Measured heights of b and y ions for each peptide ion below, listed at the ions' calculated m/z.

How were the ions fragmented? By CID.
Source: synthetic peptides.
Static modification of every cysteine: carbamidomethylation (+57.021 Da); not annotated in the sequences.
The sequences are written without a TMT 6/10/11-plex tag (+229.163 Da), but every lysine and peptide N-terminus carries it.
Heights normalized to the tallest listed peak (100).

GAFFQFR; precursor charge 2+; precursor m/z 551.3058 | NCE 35
• 175.12 — 17 = y1
• 287.19 — 11 = b1
• 322.19 — 7 = y2
• 358.23 — 13 = b2
• 372.70 — 3 = y5++
• 450.25 — 7 = y3
• 505.30 — 72 = b3
• 597.31 — 9 = y4
• 652.37 — 51 = b4
• 744.38 — 17 = y5
• 780.42 — 100 = b5
• 815.42 — 9 = y6
• 927.49 — 36 = b6

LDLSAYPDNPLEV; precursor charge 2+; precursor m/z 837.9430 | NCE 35
• 457.27 — 7 = y4
• 458.28 — 2 = b2
• 571.31 — 4 = y5
• 658.40 — 18 = b4
• 729.43 — 24 = b5
• 783.39 — 75 = y7
• 892.50 — 100 = b6
• 946.45 — 17 = y8
• 1017.49 — 2 = y9
• 1104.52 — 5 = y10
• 1217.60 — 1 = y11
• 1218.62 — 28 = b9
• 1428.76 — 4 = b11

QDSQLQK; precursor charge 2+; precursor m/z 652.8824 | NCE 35
• 358.23 — 16 = b1
• 376.28 — 28 = y1
• 473.26 — 100 = b2
• 474.27 — 9 = y6++
• 504.33 — 27 = y2
• 560.29 — 10 = b3
• 617.42 — 34 = y3
• 688.35 — 27 = b4
• 745.48 — 10 = y4
• 801.43 — 22 = b5
• 832.51 — 98 = y5
• 929.49 — 29 = b6
• 947.54 — 38 = y6

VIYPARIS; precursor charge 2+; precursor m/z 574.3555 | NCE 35
• 329.24 — 18 = b1
• 442.32 — 16 = b2
• 465.29 — 100 = b6++
• 521.83 — 26 = b7++
• 543.32 — 23 = y5
• 605.39 — 28 = b3
• 706.39 — 16 = y6
• 773.48 — 10 = b5
• 819.47 — 33 = y7